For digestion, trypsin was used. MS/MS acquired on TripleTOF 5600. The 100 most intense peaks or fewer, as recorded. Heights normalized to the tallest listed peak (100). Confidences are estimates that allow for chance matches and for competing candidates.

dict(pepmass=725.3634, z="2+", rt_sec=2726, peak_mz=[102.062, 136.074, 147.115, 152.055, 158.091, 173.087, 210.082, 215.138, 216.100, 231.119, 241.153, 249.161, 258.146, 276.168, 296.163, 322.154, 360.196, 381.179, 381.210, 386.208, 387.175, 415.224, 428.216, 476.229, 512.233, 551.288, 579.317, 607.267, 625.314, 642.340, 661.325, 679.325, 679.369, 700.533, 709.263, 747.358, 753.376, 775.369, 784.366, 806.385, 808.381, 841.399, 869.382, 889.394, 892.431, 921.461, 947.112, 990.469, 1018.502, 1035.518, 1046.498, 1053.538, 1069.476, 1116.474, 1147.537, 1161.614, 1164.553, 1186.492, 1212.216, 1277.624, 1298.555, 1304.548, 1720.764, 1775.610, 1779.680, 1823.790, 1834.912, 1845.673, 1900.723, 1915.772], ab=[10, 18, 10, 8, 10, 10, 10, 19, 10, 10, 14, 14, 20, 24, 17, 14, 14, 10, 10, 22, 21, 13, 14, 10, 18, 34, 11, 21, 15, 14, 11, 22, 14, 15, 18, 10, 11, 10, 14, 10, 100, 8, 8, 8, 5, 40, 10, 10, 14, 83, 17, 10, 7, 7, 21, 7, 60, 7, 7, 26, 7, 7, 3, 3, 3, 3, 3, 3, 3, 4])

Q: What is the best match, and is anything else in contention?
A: TALENLEQFQEK [0.99]

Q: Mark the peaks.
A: 147.115 y1, 258.146 y2-H2O, 386.208 y3-H2O, 415.224 b4, 428.216 ALEN internal, 512.233 b5-NH3, 551.288 y4, 625.314 b6-NH3, 642.340 b6, 661.325 y5-H2O, 753.376 b7-H2O, 808.381 y6, 921.461 y7, 1018.502 y8-NH3, 1035.518 y8, 1046.498 b9, 1147.537 y9-NH3, 1164.553 y9, 1277.624 y10

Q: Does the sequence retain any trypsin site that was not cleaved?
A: The peptide contains none.

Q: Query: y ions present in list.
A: y1, y4, y6, y7, y8, y9 and y10.

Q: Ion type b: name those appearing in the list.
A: b4, b6 and b9.